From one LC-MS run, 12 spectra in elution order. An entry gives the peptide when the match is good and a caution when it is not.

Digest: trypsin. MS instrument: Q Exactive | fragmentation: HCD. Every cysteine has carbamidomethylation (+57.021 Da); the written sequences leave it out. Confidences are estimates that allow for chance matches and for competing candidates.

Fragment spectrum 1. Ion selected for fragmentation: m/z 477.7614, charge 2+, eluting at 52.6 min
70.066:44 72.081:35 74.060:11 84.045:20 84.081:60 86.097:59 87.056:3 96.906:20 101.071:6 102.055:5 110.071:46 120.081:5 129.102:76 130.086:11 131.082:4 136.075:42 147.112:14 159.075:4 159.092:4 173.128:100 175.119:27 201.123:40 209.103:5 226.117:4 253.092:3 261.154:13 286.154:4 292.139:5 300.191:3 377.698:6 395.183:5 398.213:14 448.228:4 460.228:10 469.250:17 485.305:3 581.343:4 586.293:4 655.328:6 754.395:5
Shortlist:
#1 SIVWAHNK, 99%
Modifications: none; Precursor mass error: -0.1 ppm; Measured neutral mass: 953.508 Da
Labelled peaks:
147.11 → y1 +K
261.15 → y2 +N
398.21 → y3 +H
469.25 → y4 +A
655.33 → y5 +W
754.40 → y6 +V
377.70 → y6^2
201.12 → b2 +SI
300.19 → b3 +V
129.10 → y1-H2O
130.09 → y1-NH3
173.13 → a2
209.10 → internal-AH
286.15 → internal-VW
395.18 → internal-WAH
72.08 → immonium V
84.08 → immonium K-NH3
86.10 → immonium L/I
87.06 → immonium N
110.07 → immonium H
159.09 → immonium W

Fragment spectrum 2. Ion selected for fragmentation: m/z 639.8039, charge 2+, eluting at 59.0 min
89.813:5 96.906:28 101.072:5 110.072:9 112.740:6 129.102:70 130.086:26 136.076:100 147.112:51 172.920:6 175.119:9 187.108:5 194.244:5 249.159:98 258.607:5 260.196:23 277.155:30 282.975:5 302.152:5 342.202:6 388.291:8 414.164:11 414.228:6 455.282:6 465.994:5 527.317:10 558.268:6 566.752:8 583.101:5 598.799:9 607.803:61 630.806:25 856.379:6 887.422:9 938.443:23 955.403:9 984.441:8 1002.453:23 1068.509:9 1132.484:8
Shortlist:
#1 YLDGSAM(+15.99)DKLK with a sodium ion in place of a proton (+21.982 Da) (unlocalised), 90%
Measured neutral mass: 1277.593 Da
Labelled peaks:
147.11 → y1 +K
260.20 → y2 +L
388.29 → y3 +K
887.42 → y8
1002.45 → y9 +D
558.27 → y10^2 +L
277.16 → b2 +YL
1132.48 → b10
566.75 → b10^2
129.10 → y1-H2O
130.09 → y1-NH3
984.44 → y9-H2O
249.16 → a2
607.80 → precursor-CH4SO^2
630.81 → precursor-H2O^2
136.08 → immonium Y

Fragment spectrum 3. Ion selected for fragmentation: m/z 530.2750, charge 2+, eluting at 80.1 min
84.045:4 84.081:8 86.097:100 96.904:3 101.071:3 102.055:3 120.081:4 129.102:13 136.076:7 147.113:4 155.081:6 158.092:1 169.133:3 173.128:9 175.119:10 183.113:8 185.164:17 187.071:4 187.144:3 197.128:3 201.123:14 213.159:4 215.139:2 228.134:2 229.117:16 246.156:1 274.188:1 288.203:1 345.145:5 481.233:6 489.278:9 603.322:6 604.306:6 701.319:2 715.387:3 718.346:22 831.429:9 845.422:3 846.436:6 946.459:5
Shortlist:
#1 IDIN(+0.98)NTNVR, 60%
#2 IDLNN(+0.98)TNVR, 25%
#3 IDLN(+0.98)NTNVR, 10%
Measured neutral mass: 1058.535 Da
Labelled peaks, taking the likeliest candidate:
175.12 → y1 +R
274.19 → y2 +V
489.28 → y4 +TN
603.32 → y5 +N
718.35 → y6 +N(+0.98)
831.43 → y7 +I
946.46 → y8 +D
229.12 → b2 +ID
158.09 → y1-NH3
701.32 → y6-NH3
201.12 → a2
86.10 → immonium L/I

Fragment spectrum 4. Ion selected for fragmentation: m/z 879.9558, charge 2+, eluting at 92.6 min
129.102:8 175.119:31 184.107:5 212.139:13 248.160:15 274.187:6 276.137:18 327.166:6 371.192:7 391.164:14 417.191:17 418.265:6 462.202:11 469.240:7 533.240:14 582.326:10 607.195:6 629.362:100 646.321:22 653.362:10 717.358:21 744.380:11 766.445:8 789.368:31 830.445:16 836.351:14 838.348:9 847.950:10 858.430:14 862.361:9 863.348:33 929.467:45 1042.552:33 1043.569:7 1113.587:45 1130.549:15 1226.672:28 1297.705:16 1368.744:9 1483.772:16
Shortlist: not identified
Measured neutral mass: 1757.897 Da

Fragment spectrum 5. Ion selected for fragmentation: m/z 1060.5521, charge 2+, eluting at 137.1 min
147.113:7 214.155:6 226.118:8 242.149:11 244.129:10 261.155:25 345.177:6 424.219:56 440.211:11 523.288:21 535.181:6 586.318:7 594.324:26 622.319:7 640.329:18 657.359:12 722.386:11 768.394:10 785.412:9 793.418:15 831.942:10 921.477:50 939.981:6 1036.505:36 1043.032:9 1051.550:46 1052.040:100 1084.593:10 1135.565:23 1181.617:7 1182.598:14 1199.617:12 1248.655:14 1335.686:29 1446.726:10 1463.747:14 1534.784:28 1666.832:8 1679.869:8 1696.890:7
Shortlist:
#1 SLSANAQR(+14.02)LTE(+14.02)GAAQAVYNK, 35%
#2 something unlisted, 65%
Measured neutral mass: 2119.090 Da
Labelled peaks:
147.11 → y1 +K
261.16 → y2 +N
424.22 → y3 +Y
523.29 → y4 +V
594.32 → y5 +A
722.39 → y6 +Q
793.42 → y7 +A
921.48 → y9 +GA
1696.89 → b17
244.13 → y2-NH3
1181.62 → b11-H2O
1679.87 → b17-NH3
1051.55 → precursor-H2O^2
1052.04 → precursor-NH3^2

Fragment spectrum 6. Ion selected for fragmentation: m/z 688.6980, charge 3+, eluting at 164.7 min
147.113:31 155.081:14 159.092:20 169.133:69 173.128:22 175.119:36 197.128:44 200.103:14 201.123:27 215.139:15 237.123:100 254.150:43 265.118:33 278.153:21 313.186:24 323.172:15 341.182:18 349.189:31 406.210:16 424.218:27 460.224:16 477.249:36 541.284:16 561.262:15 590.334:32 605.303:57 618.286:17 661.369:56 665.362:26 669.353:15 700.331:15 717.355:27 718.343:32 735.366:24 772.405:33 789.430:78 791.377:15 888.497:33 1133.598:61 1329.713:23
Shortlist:
#1 TYNSLGVPVGSTVQAIQAMK, 99%
Modifications: none; Precursor mass error: +0.0 ppm; Measured neutral mass: 2063.072 Da
Labelled peaks:
147.11 → y1 +K
278.15 → y2 +M
349.19 → y3 +A
477.25 → y4 +Q
590.33 → y5 +I
661.37 → y6 +A
789.43 → y7 +Q
888.50 → y8 +V
1133.60 → y11 +GST
1329.71 → y13 +PV
665.36 → y13^2
265.12 → b2 +TY
735.37 → b7
460.22 → y4-NH3
772.41 → y7-NH3
561.26 → b5-H2O
618.29 → b6-H2O
717.36 → b7-H2O
718.34 → b7-NH3
237.12 → a2
169.13 → internal-VP-CO
173.13 → internal-SL-CO
197.13 → internal-VP
200.10 → internal-QA
201.12 → internal-SL
254.15 → internal-GVP
313.19 → internal-QAI
341.18 → internal-PVGS

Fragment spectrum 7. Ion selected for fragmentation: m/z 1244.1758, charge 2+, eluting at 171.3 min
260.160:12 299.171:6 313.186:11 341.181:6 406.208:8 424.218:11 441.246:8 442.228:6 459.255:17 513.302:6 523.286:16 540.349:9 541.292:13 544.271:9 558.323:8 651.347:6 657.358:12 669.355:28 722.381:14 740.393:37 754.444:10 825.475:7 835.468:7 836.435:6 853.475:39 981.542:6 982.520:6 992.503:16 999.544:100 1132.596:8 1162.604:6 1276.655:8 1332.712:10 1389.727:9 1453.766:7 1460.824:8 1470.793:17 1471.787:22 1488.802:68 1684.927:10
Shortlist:
#1 VLNGLKETYNSLGVPVGSTVQAIQ, 90%
Modifications: none; Precursor mass error: -0.4 ppm; Measured neutral mass: 2486.337 Da
Labelled peaks:
260.16 → y2 +IQ
459.26 → y4 +QA
558.32 → y5 +V
999.54 → y10
754.44 → b7
1132.60 → b10 +TYN
1332.71 → b12 +SL
1389.73 → b13 +G
1488.80 → b14 +V
1684.93 → b16 +PV
313.19 → y3-H2O
441.25 → y4-H2O
442.23 → y4-NH3
541.29 → y5-NH3
981.54 → y10-H2O
982.52 → y10-NH3
1470.79 → b14-H2O
1471.79 → b14-NH3
299.17 → internal-VQA
341.18 → internal-PVGS

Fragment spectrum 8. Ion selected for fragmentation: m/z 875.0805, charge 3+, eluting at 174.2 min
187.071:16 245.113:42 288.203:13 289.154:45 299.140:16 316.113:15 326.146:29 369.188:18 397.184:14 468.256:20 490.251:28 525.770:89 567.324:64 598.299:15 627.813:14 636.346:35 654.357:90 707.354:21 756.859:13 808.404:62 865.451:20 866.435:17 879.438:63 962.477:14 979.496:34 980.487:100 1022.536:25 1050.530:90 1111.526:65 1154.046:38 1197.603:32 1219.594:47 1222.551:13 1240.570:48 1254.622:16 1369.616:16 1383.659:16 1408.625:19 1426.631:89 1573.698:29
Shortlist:
#1 RPDVVSPGGNAYGQEM(+15.99)TATCLRDL, 90%
Modifications: oxidation on M16; Precursor mass error: +1.2 ppm; Measured neutral mass: 2622.220 Da
Labelled peaks:
1573.70 → y13
369.19 → b3 +RPD
468.26 → b4 +V
567.32 → b5 +V
654.36 → b6 +S
865.45 → b9 +PGG
979.50 → b10 +N
490.25 → b10^2
1050.53 → b11 +A
525.77 → b11^2
636.35 → b6-H2O
962.48 → b10-NH3
598.30 → b12-H2O^2
1022.54 → a11
326.15 → internal-PGGN
397.18 → internal-PGGNA

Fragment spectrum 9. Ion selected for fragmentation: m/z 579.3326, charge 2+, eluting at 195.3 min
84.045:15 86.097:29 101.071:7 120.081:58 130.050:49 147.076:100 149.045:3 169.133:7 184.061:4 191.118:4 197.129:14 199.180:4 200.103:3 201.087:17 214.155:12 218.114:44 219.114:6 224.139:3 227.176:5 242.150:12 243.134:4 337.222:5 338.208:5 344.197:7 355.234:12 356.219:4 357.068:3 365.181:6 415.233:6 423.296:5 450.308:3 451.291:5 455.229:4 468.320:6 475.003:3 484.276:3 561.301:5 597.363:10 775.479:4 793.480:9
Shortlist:
#1 QILIEPVFAQ, 99%
Modifications: none; Precursor mass error: +1.2 ppm; Measured neutral mass: 1156.651 Da
Labelled peaks:
147.08 → y1 +Q
218.11 → y2 +A
365.18 → y3 +F
561.30 → y5 +PV
242.15 → b2 +QI
355.23 → b3 +L
468.32 → b4 +I
597.36 → b5 +E
793.48 → b7 +PV
130.05 → y1-NH3
200.10 → y2-H2O
201.09 → y2-NH3
224.14 → b2-H2O
337.22 → b3-H2O
338.21 → b3-NH3
450.31 → b4-H2O
451.29 → b4-NH3
775.48 → b7-H2O
101.07 → a1
214.16 → a2
169.13 → internal-PV-CO
191.12 → internal-FA-CO
197.13 → internal-PV
199.18 → internal-IL-CO
219.11 → internal-FA
227.18 → internal-IL
243.13 → internal-IE
344.20 → internal-PVF
356.22 → internal-LIE
415.23 → internal-PVFA
84.05 → immonium E-H2O
86.10 → immonium L/I
120.08 → immonium F

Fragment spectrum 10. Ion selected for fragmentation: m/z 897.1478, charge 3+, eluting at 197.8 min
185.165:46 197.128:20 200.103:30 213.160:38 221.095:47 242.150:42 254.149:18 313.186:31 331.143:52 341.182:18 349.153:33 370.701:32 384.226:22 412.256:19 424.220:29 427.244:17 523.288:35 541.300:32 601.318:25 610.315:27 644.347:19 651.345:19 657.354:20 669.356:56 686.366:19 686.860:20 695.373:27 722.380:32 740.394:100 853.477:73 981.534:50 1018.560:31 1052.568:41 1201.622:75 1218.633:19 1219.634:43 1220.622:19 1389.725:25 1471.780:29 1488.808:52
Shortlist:
#1 VLNGLKETYNSLGVPVGSTVQAIQAM, 90%
Modifications: none; Precursor mass error: +2.2 ppm; Measured neutral mass: 2688.422 Da
Labelled peaks:
221.10 → y2 +AM
349.15 → y3 +Q
1201.62 → y12
213.16 → b2 +VL
384.23 → b4 +NG
1018.56 → b9
1219.63 → b11 +NS
610.32 → b11^2
1389.73 → b13 +LG
695.37 → b13^2
1488.81 → b14 +V
331.14 → y3-H2O
601.32 → b11-H2O^2
686.37 → b13-H2O^2
686.86 → b13-NH3^2
1471.78 → b14-NH3
185.17 → a2
197.13 → internal-VP
200.10 → internal-QA
242.15 → internal-IQ
254.15 → internal-GVP
313.19 → internal-QAI
341.18 → internal-PVGS
412.26 → internal-VQAI
541.30 → internal-PVGSTV

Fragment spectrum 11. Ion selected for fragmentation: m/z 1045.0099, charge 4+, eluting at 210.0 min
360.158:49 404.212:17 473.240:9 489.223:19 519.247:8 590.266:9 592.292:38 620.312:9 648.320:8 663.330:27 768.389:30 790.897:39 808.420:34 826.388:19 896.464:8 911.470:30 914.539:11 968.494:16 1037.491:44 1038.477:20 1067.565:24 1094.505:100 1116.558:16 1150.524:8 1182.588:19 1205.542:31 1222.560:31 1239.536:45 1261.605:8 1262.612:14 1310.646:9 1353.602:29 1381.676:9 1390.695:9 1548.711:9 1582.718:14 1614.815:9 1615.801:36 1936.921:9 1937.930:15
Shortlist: no confident match
Measured neutral mass: 4176.010 Da

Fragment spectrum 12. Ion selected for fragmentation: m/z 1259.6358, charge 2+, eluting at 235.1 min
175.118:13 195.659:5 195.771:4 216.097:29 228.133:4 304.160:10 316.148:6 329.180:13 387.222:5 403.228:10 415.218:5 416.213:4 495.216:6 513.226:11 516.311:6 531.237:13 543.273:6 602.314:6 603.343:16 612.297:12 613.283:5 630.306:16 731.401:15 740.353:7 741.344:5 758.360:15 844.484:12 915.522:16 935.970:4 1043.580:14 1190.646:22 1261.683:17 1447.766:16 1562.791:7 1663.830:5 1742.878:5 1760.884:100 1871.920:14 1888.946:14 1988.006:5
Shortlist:
#1 SQLSDVQPTDWAFQALQSLVER, 99%
Modifications: none; Precursor mass error: +2.8 ppm; Measured neutral mass: 2517.257 Da
Labelled peaks:
175.12 → y1 +R
304.16 → y2 +E
403.23 → y3 +V
516.31 → y4 +L
603.34 → y5 +S
731.40 → y6 +Q
844.48 → y7 +L
915.52 → y8 +A
1043.58 → y9 +Q
1190.65 → y10 +F
1261.68 → y11 +A
1447.77 → y12 +W
1562.79 → y13 +D
1663.83 → y14 +T
1760.88 → y15 +P
1888.95 → y16 +Q
1988.01 → y17 +V
216.10 → b2 +SQ
329.18 → b3 +L
416.21 → b4 +S
531.24 → b5 +D
630.31 → b6 +V
758.36 → b7 +Q
1742.88 → y15-H2O
1871.92 → y16-NH3
935.97 → y16-H2O^2
513.23 → b5-H2O
612.30 → b6-H2O
613.28 → b6-NH3
740.35 → b7-H2O
741.34 → b7-NH3
602.31 → a6
228.13 → internal-VQ
316.15 → internal-LSD
415.22 → internal-LSDV